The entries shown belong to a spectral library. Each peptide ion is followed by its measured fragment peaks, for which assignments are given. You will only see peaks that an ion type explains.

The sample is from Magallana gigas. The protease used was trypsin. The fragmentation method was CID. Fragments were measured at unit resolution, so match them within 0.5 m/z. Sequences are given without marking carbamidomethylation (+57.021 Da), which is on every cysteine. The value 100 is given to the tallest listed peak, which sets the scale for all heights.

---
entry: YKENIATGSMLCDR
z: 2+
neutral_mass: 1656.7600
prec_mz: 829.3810
data:
  - [421.3, 11, "b3"]
  - [450.3, 6, "y3"]
  - [563.3, 6, "y4"]
  - [620.4, 7, "a5"]
  - [631.4, 10, "b5-NH3"]
  - [648.4, 24, "b5"]
  - [649.4, 7, "b5 13C"]
  - [694.3, 10, "y5"]
  - [702.4, 5, "b6-NH3"]
  - [719.4, 16, "b6"]
  - [720.3, 7, "b6 13C"]
  - [748.0, 11, "y13++"]
  - [781.3, 13, "y6"]
  - [782.5, 7, "y6 13C"]
  - [802.4, 12, "b7-H2O"]
  - [803.5, 13, "b7-NH3"]
  - [820.2, 61, "parent-H2O++"]
  - [838.4, 28, "y7"]
  - [839.4, 10, "y7 13C"]
  - [939.4, 50, "y8"]
  - [940.4, 20, "y8 13C"]
  - [964.5, 5, "b9"]
  - [1010.4, 100, "y9"]
  - [1011.4, 43, "y9 13C"]
  - [1123.5, 14, "y10"]
  - [1208.7, 7, "b11"]
  - [1237.6, 16, "y11"]
  - [1238.5, 14, "y11 13C"]
  - [1366.7, 24, "y12"]
  - [1367.6, 16, "y12 13C"]
  - [1483.7, 9, "b13"]
  - [1484.8, 6, "b13 13C"]
Assignment confidence: 90%

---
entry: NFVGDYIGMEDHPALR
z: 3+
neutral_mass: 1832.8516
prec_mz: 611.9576
data:
  - [234.2, 6, "a2"]
  - [262.2, 6, "b2"]
  - [361.3, 8, "b3"]
  - [362.4, 1, "b3 13C"]
  - [513.4, 5, "y9++"]
  - [569.9, 4, "y10++"]
  - [593.3, 4, "y5"]
  - [651.5, 3, "y11++"]
  - [737.5, 65, "y13++"]
  - [787.0, 100, "y14++"]
Assignment confidence: 99%

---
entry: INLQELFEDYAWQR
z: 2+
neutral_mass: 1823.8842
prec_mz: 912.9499
data:
  - [303.2, 9, "y2"]
  - [489.3, 54, "y3"]
  - [490.4, 14, "y3 13C"]
  - [560.3, 56, "y4"]
  - [561.5, 10, "y4 13C"]
  - [581.4, 15, "b5-NH3"]
  - [598.3, 21, "b5"]
  - [694.5, 20, "b6-NH3"]
  - [711.4, 29, "b6"]
  - [723.4, 41, "y5"]
  - [724.5, 19, "y5 13C"]
  - [838.4, 53, "y6"]
  - [839.4, 30, "y6 13C"]
  - [841.6, 27, "b7-NH3"]
  - [858.5, 24, "b7"]
  - [859.5, 11, "b7 13C"]
  - [903.8, 21, "parent-H2O++"]
  - [967.5, 84, "y7"]
  - [968.5, 34, "y7 13C"]
  - [987.5, 9, "b8"]
  - [1102.6, 14, "b9"]
  - [1114.5, 100, "y8"]
  - [1115.5, 65, "y8 13C"]
  - [1227.6, 47, "y9"]
  - [1228.7, 36, "y9 13C"]
  - [1265.7, 18, "b10"]
  - [1266.7, 9, "b10 13C"]
  - [1319.7, 14, "b11-NH3"]
  - [1336.7, 35, "b11"]
  - [1337.7, 13, "b11 13C"]
  - [1356.7, 38, "y10"]
  - [1357.7, 29, "y10 13C"]
  - [1484.8, 16, "y11"]
  - [1485.8, 12, "y11 13C"]
  - [1522.7, 13, "b12"]
  - [1523.8, 14, "b12 13C"]
  - [1650.9, 9, "b13"]
Assignment confidence: 99%

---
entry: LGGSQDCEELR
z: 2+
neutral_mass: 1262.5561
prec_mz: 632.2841
data:
  - [288.2, 14, "y2"]
  - [400.3, 5, "y3-NH3"]
  - [417.2, 21, "y3"]
  - [426.2, 5, "b5-NH3"]
  - [475.4, 9, "y7++"]
  - [518.6, 14, "y8++"]
  - [540.2, 6, "b6-H2O"]
  - [541.2, 8, "b6-NH3"]
  - [546.3, 13, "y4"]
  - [547.3, 34, "y9++"]
  - [623.1, 100, "parent-H2O++"]
  - [706.3, 27, "y5"]
  - [707.3, 10, "y5 13C"]
  - [821.3, 45, "y6"]
  - [822.3, 20, "y6 13C"]
  - [847.3, 6, "b8"]
  - [949.4, 16, "y7"]
  - [950.4, 10, "y7 13C"]
  - [958.3, 5, "b9-H2O"]
  - [976.2, 9, "b9"]
  - [977.3, 5, "b9 13C"]
  - [1036.5, 7, "y8"]
  - [1089.4, 10, "b10"]
  - [1093.4, 7, "y9"]
  - [1150.4, 7, "y10"]
  - [1151.4, 6, "y10 13C"]
Assignment confidence: 99%

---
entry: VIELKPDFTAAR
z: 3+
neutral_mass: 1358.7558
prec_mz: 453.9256
data:
  - [185.2, 8, "a2"]
  - [213.2, 7, "b2"]
  - [418.3, 3, "y4"]
  - [419.3, 1, "y4 13C"]
  - [444.5, 8, "y8-H2O++"]
  - [509.8, 8, "y9++"]
  - [565.4, 25, "y5"]
  - [574.4, 100, "y10++"]
  - [631.0, 8, "y11++"]
Assignment confidence: 99%